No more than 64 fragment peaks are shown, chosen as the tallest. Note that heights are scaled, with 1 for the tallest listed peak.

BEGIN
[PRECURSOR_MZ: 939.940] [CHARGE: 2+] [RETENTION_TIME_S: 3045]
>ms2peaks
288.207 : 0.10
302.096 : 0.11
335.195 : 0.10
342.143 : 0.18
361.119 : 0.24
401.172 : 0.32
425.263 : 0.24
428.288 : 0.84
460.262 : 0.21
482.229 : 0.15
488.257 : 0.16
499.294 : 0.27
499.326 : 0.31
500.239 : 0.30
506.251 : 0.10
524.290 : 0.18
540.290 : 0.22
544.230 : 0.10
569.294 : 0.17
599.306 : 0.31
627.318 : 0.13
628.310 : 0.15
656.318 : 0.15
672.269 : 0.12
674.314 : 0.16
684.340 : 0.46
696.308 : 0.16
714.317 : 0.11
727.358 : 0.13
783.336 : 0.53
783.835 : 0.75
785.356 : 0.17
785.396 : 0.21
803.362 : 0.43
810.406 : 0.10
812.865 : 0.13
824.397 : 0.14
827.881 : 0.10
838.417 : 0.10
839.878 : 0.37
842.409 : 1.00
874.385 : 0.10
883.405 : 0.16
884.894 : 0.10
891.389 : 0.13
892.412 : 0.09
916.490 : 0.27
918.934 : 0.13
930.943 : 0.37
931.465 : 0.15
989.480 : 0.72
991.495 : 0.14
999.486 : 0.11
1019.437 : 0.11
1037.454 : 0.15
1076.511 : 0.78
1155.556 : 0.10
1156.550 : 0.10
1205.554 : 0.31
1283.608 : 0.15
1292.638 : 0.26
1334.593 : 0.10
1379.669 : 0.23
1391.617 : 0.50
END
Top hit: LSLC(pam)GEESFGTGSDHIR [99%]
Modified residues: propionamide on C4
Formula: C78H123N23O29S
Calculated mass: 1877.8578 Da
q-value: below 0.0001
Measured neutral mass: 1877.865 Da
Order taken from the database: I16-R17
Assigned peaks:
288.207: y2
361.119: internal C(pam)GE
425.263: y3
460.262: a4
488.257: b4
540.290: y4
627.318: y5
656.318: b6-H2O
674.314: b6
684.340: y6
696.308: y13 2+
783.336: y14 2+
783.835: y14 2+ 13C
785.356: b7-H2O
785.396: y7
803.362: b7
824.397: y8-H2O
839.878: y15 2+
842.409: y8
874.385: y16-H2O 2+
883.405: y16 2+
930.943: precursor-H2O 2+
989.480: y9
1019.437: b9-H2O
1037.454: b9
1076.511: y10
1205.554: y11
1334.593: y12
1391.617: y13

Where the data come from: This sample is of Homo sapiens origin. Recorded for this sample: material: cerebral cortex; clinical group: Alzheimer disease; extract: sarkosyl-insoluble fraction. Proteins were digested with trypsin. The experiment used timsTOF Pro as its mass spectrometer.